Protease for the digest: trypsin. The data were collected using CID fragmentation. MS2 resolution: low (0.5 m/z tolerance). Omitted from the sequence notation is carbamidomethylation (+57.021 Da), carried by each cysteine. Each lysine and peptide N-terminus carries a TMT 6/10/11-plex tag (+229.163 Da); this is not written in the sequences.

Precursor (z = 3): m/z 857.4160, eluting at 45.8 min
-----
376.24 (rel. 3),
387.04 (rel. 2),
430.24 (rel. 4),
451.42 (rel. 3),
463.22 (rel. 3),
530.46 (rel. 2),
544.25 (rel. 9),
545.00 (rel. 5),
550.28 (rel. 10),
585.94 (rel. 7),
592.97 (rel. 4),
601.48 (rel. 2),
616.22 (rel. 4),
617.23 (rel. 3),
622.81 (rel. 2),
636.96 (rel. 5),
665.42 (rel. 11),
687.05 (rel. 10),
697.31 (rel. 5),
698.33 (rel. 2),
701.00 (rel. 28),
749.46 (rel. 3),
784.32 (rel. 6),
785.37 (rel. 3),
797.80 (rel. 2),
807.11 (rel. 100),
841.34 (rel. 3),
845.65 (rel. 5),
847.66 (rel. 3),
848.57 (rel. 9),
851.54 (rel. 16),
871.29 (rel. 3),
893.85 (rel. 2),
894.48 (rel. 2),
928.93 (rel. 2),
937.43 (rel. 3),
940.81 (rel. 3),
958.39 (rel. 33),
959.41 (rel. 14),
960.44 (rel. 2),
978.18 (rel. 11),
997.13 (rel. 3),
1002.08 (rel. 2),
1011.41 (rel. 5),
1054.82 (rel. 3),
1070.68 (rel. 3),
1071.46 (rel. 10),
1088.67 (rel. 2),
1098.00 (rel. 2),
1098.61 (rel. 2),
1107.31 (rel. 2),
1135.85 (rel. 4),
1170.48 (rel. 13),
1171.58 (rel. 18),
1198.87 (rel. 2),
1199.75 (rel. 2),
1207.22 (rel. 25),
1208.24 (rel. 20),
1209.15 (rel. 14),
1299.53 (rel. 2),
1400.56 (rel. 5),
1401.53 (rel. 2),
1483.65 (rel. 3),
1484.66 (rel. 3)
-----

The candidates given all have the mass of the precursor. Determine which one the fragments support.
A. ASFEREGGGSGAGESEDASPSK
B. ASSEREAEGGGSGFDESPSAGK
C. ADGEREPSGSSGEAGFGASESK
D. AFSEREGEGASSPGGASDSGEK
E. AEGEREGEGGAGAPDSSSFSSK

E fits best.

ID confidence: 99%
Peaks accounted for: y1 at 376.24; y2 at 463.22; y3 at 550.28; y4 at 697.31; y5 at 784.32; y6 at 871.29; y9 at 1170.48; y14 at 1483.65; y18++ at 978.18; y20++ at 1071.46; b2 at 430.24; b4 at 616.22; b8++ at 544.25; b11++ at 636.96; b12++ at 665.42; b13 at 1400.56; b13++ at 701.00; b14++ at 749.46; b17++ at 893.85; b18++ at 937.43; b16-H2O++ at 841.34; y15++ or b15++ at 807.11; y7 or b7 at 958.39; precursor-H2O+++ at 851.54; y4 M+1 at 698.33; y5 M+1 at 785.37; b13 M+1 at 1401.53; y14 M+1 at 1484.66